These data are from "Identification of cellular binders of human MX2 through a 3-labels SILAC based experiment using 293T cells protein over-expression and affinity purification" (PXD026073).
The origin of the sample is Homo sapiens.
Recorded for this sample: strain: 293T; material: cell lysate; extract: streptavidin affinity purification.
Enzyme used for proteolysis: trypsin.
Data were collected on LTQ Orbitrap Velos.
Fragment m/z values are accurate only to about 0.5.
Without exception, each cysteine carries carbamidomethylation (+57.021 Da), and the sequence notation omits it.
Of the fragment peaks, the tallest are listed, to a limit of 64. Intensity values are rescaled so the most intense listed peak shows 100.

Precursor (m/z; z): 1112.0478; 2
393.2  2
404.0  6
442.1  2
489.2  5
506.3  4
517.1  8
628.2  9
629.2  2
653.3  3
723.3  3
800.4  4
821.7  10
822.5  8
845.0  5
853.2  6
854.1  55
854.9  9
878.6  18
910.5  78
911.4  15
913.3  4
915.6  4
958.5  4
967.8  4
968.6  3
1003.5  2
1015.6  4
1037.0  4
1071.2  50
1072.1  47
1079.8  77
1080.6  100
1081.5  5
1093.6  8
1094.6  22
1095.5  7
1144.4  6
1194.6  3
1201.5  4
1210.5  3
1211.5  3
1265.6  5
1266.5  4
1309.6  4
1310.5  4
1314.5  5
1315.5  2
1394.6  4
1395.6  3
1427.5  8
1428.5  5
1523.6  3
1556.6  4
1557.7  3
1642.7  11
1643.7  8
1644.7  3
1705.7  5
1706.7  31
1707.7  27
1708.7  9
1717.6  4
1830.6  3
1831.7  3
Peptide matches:
- CGADIPSQEADK[Label:2H(4)]M[Oxidation]FFLIEK[Label:2H(4)] - near certain
Molecular formula: C97H143[2H]8N23O32S2
Mass error: -1.3 ppm
Bond coverage: 11 of 18
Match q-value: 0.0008
Protein's organism: Homo sapiens
Precursor neutral mass: 2222.081 Da
Order not fixed by the main ion series: C1-G2, A3-D4, P6-Q8, K12-M13, I17-K19
Marked peaks: {"y3": 393.2, "b4": 404.0, "y4": 506.3, "b5": 517.1, "y5": 653.3, "y6": 800.4, "y14++": 854.1, "y15++": 910.5, "y17++": 1003.5, "y8": 1079.8, "b11": 1144.4, "y9": 1194.6, "y10": 1265.6, "y10 13C": 1266.5, "y11": 1394.6, "y14": 1706.7, "y14 13C": 1707.7, "b15": 1717.6, "b16": 1830.6, "b16 13C": 1831.7}